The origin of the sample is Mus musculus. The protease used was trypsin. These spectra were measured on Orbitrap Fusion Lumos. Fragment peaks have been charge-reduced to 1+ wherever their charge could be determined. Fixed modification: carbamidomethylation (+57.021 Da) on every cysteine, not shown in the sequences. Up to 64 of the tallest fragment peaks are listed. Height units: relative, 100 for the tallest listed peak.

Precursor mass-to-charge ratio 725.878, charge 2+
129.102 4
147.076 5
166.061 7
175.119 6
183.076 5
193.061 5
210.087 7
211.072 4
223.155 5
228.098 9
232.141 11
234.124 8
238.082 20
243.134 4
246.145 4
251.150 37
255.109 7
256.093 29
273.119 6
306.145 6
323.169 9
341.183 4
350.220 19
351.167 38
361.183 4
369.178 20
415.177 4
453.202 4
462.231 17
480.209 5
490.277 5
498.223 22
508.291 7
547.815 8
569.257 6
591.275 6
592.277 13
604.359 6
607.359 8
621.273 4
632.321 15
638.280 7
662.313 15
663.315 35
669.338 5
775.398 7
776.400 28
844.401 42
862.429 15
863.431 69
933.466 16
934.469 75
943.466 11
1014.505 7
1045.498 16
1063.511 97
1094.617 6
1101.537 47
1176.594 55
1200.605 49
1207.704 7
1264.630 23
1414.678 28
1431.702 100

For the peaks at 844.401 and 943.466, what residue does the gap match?
Gap of 99.065 observed, consistent with residue mass 99.068 for valine (V).

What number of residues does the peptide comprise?
13 residues.

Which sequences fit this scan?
{"LHVSAVPDSLPCR": "99%"}

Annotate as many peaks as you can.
{"1200.605": "y11", "1101.537": "y10", "844.401": "y7", "251.150": "b2", "350.220": "b3", "632.321": "y5", "943.466": "y8", "607.359": "b6", "508.291": "b5", "1014.505": "y9", "175.119": "y1", "223.155": "a2", "490.277": "b5-18", "669.338": "y12^2", "415.177": "y3-17"}

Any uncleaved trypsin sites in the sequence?
It has none.

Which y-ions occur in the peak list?
y1, y5, y7, y8, y9, y10, y11 and y12.

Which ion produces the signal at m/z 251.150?
m/z: 251.150 | Ion: b2 | Description: the first 2 residues (LH), charge 1+

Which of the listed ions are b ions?
b2, b3, b5 and b6.